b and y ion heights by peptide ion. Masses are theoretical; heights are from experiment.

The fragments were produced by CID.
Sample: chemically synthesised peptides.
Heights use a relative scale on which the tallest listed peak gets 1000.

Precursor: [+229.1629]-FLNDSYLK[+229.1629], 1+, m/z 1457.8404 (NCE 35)
<peaks>
489.360[100] = y2
490.323[50] = b2
604.366[80] = b3
652.423[100] = y3
719.393[730] = b4
739.455[1000] = y4
806.425[230] = b5
854.482[120] = y5
968.525[170] = y6
969.488[560] = b6
1081.609[280] = y7
1082.572[690] = b7
</peaks>

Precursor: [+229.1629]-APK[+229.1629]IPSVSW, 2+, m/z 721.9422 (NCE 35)
<peaks>
292.129[40] = y2
301.207[300] = b1
391.198[10] = y3
434.805[380] = b4^2+
483.331[20] = b5^2+
526.847[750] = b6^2+
571.842[60] = y8^2+
575.282[260] = y5
576.381[1000] = b7^2+
619.897[990] = b8^2+
688.366[40] = y6
755.518[150] = b3
868.602[400] = b4
1045.624[20] = y7
1052.687[20] = b6
1142.677[690] = y8
1151.755[30] = b7
</peaks>

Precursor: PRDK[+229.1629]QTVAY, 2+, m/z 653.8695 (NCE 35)
<peaks>
253.118[30] = y2
254.161[110] = b2
352.187[40] = y3
363.727[50] = b4^2+
369.188[340] = b3
427.756[110] = b5^2+
453.234[10] = y4
469.779[80] = y6^2+
478.280[240] = b6^2+
527.814[750] = b7^2+
563.333[1000] = b8^2+
581.293[20] = y5
605.343[90] = y8^2+
726.446[20] = b4
854.505[20] = b5
938.551[500] = y6
955.552[20] = b6
1053.578[130] = y7
1054.621[80] = b7
1125.658[20] = b8
</peaks>

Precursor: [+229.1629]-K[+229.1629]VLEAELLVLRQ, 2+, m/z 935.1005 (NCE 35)
<peaks>
303.178[20] = y2
416.262[40] = y3
471.293[10] = y8^2+
515.330[60] = y4
535.814[10] = y9^2+
564.855[580] = b6^2+
587.428[490] = b1
592.356[10] = y10^2+
621.397[780] = b7^2+
628.414[70] = y5
677.939[890] = b8^2+
686.497[270] = b2
727.473[430] = b9^2+
741.498[470] = y6
784.015[140] = b10^2+
799.581[340] = b3
862.066[1000] = b11^2+
928.623[10] = b4
941.578[240] = y8
999.660[150] = b5
1070.620[170] = y9
1128.703[490] = b6
1183.704[310] = y10
1241.787[220] = b7
1282.773[410] = y11
1354.871[230] = b8
1453.939[150] = b9
1567.023[80] = b10
</peaks>

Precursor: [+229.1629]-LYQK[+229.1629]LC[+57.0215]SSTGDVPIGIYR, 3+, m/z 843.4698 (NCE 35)
<peaks>
338.182[20] = y2
343.254[80] = b1
359.716[20] = y6^2+
496.321[110] = b4^2+
506.318[40] = b2
508.288[40] = y4
545.798[40] = y10^2+
552.863[120] = b5^2+
589.314[10] = y11^2+
621.372[50] = y5
632.830[160] = y12^2+
634.376[60] = b3
676.394[110] = b7^2+
718.425[270] = y6
719.910[170] = b8^2+
770.434[90] = b9^2+
798.945[60] = b10^2+
817.493[650] = y7
856.458[1000] = b11^2+
905.992[390] = b12^2+
932.520[50] = y8
948.017[40] = y15^2+
954.519[50] = b13^2+
989.541[70] = y9
991.634[40] = b4
1011.061[80] = b14^2+
1012.046[130] = y16^2+
1039.571[80] = b15^2+
1090.589[60] = y10
1093.578[200] = y17^2+
1096.114[80] = b16^2+
1104.718[20] = b5
1177.621[200] = y11
1264.653[60] = y12
1351.781[10] = b7
1424.684[40] = y13
1537.768[30] = y14
1711.909[10] = b11
</peaks>

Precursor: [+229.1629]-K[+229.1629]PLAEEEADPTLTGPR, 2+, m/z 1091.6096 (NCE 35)
<peaks>
430.241[10] = y4
587.428[210] = b1
721.401[40] = b9^2+
741.425[1000] = y7
797.565[20] = b3
798.399[10] = y15^2+
856.452[10] = y8
868.602[20] = b4
927.489[40] = y9
997.645[40] = b5
1004.554[20] = b15^2+
1056.532[40] = y10
1126.687[30] = b6
1185.575[30] = y11
1255.730[40] = b7
1314.617[20] = y12
1326.767[20] = b8
1385.654[20] = y13
1441.794[930] = b9
1595.791[310] = y15
</peaks>

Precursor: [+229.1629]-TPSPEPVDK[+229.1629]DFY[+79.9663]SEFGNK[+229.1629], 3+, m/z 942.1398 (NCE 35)
<peaks>
331.218[90] = b1
376.276[120] = y1
490.319[30] = y2
515.303[40] = b3
547.340[60] = y3
694.409[70] = y4
705.406[70] = b9^2+
741.398[110] = b5
762.919[280] = b10^2+
823.451[50] = y5
836.453[60] = b11^2+
838.451[60] = b6
886.937[530] = y10^2+
910.483[1000] = y6
957.968[10] = b12^2+
993.984[40] = y12^2+
1001.484[20] = b13^2+
1042.511[170] = y13^2+
1052.546[200] = b8
1066.005[40] = b14^2+
1107.032[30] = y14^2+
1139.540[30] = b15^2+
1153.513[20] = y7
1155.558[90] = y15^2+
1168.050[20] = b16^2+
1199.074[140] = y16^2+
1225.072[40] = b17^2+
1247.601[250] = y17^2+
1300.581[140] = y8
1415.608[20] = y9
1524.831[10] = b10
</peaks>

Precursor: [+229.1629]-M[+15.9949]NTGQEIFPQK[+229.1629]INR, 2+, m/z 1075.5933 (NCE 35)
<peaks>
906.419[333] = b6
984.615[1000] = y6
1019.503[333] = b7
1131.684[667] = y7
1166.571[667] = b8
1244.768[333] = y8
</peaks>

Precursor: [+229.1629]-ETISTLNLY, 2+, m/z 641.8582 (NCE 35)
<peaks>
295.165[200] = y2
409.208[300] = y3
460.260[100] = b2
573.345[500] = b3
623.340[400] = y5
660.377[200] = b4
710.372[200] = y6
761.424[300] = b5
874.508[700] = b6
988.551[1000] = b7
</peaks>

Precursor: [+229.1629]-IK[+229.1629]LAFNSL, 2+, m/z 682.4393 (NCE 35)
<peaks>
333.177[10] = y3
343.254[80] = b1
442.820[550] = b4^2+
480.245[100] = y4
511.316[10] = y7^2+
516.354[510] = b5^2+
551.282[210] = y5
573.376[1000] = b6^2+
616.892[850] = b7^2+
664.366[140] = y6
700.512[110] = b2
813.596[90] = b3
884.633[150] = b4
1021.624[200] = y7
1031.702[110] = b5
1145.745[30] = b6
</peaks>

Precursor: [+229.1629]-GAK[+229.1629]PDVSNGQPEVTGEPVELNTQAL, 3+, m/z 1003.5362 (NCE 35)
<peaks>
358.229[32] = b2
464.287[81] = b5^2+
513.821[65] = b6^2+
546.288[32] = y5
557.337[32] = b7^2+
614.359[81] = b8^2+
642.869[32] = b9^2+
659.372[48] = y6
706.899[1000] = b10^2+
715.487[32] = b3
788.415[81] = y7
819.946[194] = b12^2+
869.480[742] = b13^2+
887.483[113] = y8
920.004[452] = b14^2+
927.566[48] = b5
948.515[97] = b15^2+
984.536[403] = y9
1013.036[274] = b16^2+
1111.097[210] = b18^2+
1113.579[32] = y10
1170.600[129] = y11
1175.618[452] = b19^2+
1232.160[484] = b20^2+
1271.648[177] = y12
1289.182[129] = b21^2+
1339.706[97] = b22^2+
1370.716[32] = y13
1403.735[32] = b23^2+
1412.790[32] = b10
1596.812[161] = y15
</peaks>

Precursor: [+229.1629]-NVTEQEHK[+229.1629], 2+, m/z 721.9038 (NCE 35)
<peaks>
344.213[440] = b1
376.276[830] = y1
385.722[50] = y4^2+
443.282[420] = b2
450.243[10] = y5^2+
500.767[130] = y6^2+
513.335[1000] = y2
534.270[40] = b7^2+
544.329[280] = b3
550.301[70] = y7^2+
642.377[430] = y3
673.372[560] = b4
770.436[380] = y4
801.430[340] = b5
899.478[670] = y5
930.473[910] = b6
1000.526[700] = y6
1067.532[520] = b7
1099.594[320] = y7
</peaks>